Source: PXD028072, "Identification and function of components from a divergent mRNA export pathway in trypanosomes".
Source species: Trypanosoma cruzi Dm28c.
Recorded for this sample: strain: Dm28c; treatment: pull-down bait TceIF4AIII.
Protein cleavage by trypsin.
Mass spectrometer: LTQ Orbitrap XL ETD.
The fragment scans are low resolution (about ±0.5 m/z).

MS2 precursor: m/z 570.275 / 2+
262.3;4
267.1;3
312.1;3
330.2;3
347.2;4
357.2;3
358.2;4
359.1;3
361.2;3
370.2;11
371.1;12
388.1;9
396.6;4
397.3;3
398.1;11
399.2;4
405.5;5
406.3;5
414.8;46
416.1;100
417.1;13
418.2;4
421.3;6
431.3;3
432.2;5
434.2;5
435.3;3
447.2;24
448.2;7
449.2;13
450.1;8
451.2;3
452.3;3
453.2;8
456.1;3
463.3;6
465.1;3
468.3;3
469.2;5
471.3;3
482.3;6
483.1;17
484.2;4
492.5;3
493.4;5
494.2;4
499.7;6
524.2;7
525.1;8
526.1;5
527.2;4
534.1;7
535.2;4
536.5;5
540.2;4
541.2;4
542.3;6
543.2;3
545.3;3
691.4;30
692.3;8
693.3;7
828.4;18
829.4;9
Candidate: (+27.99)-LGIHEDSANR - 0.80; or none of these - 0.20
Measured neutral mass: 1138.535 Da
Ion assignments:
262.3;4 none
267.1;3 none
312.1;3 none
330.2;3 none
347.2;4 none
357.2;3 none
358.2;4 none
359.1;3 none
361.2;3 none
370.2;11 none
371.1;12 none
388.1;9 none
396.6;4 none
397.3;3 none
398.1;11 none
399.2;4 none
405.5;5 none
406.3;5 none
414.8;46 y7++
416.1;100 none
417.1;13 none
418.2;4 none
421.3;6 a4+
431.3;3 b4-H2O+
432.2;5 none
434.2;5 none
435.3;3 none
447.2;24 y4+
448.2;7 y4+ iso1
449.2;13 b4+
450.1;8 none
451.2;3 none
452.3;3 none
453.2;8 none
456.1;3 none
463.3;6 none
465.1;3 none
468.3;3 none
469.2;5 none
471.3;3 none
482.3;6 none
483.1;17 none
484.2;4 none
492.5;3 none
493.4;5 none
494.2;4 none
499.7;6 none
524.2;7 none
525.1;8 none
526.1;5 none
527.2;4 none
534.1;7 none
535.2;4 none
536.5;5 none
540.2;4 none
541.2;4 none
542.3;6 none
543.2;3 none
545.3;3 y5-NH3+
691.4;30 y6+
692.3;8 y6+ iso1
693.3;7 none
828.4;18 y7+
829.4;9 y7+ iso1